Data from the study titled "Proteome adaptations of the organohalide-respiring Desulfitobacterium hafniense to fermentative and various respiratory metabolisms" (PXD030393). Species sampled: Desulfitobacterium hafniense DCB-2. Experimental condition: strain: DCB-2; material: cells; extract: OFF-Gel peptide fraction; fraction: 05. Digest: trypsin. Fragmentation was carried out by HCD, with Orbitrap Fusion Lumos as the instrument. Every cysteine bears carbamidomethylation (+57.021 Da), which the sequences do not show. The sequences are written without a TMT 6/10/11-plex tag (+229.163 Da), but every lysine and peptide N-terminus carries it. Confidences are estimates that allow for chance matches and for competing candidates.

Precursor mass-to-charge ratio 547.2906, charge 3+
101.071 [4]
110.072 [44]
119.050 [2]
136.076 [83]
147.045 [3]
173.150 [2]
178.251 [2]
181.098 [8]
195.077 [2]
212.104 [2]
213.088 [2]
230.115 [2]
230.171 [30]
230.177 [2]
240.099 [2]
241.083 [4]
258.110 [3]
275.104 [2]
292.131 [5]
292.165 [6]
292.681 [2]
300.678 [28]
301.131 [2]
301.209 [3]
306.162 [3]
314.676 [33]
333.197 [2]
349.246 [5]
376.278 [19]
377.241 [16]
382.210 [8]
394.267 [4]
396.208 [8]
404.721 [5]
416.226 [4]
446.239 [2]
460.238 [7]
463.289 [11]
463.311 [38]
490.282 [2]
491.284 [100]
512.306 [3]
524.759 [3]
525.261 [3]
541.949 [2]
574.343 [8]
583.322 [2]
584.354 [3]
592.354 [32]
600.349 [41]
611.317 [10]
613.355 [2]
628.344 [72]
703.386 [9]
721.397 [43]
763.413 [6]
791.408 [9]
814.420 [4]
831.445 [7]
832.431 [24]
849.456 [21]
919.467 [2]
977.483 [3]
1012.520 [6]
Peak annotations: immonium Q at 101.071, immonium H at 110.072, immonium Y at 136.076, int(QE-CO) at 230.115, intact tag at 230.171, int(QE-H2O) at 240.099, int(QE) at 258.110, int(YQ) at 292.131, int(HY) at 301.131, b(3)-NH3++ at 306.162, b(3)++ at 314.676, a(1) at 349.246, y(1) at 376.278, b(1) at 377.241, b(4)++ at 396.208, y(5)-H2O++ at 416.226, b(5)++ at 460.238, a(2) at 463.289, y(2) at 463.311, b(2) at 491.284, b(6)++ at 524.759, b(6)++ 13C at 525.261, y(3)-H2O at 574.343, y(3) at 592.354, a(3) at 600.349, b(3)-NH3 at 611.317, b(3) at 628.344, y(4)-H2O at 703.386, y(4) at 721.397, a(4) at 763.413, b(4) at 791.408, y(5)-H2O at 831.445, y(5)-NH3 at 832.431, y(5) at 849.456, b(5) at 919.467, y(6) at 1012.520
Best hit: FNHYQEESK (99%)
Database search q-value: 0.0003; Source protein: DUF1232 domain-containing protein (Dhaf_0867, B8FX44); Location: 15-23; Species: Desulfitobacterium hafniense; Neutral mass: 1638.850 Da; Order not fixed by the main ion series: none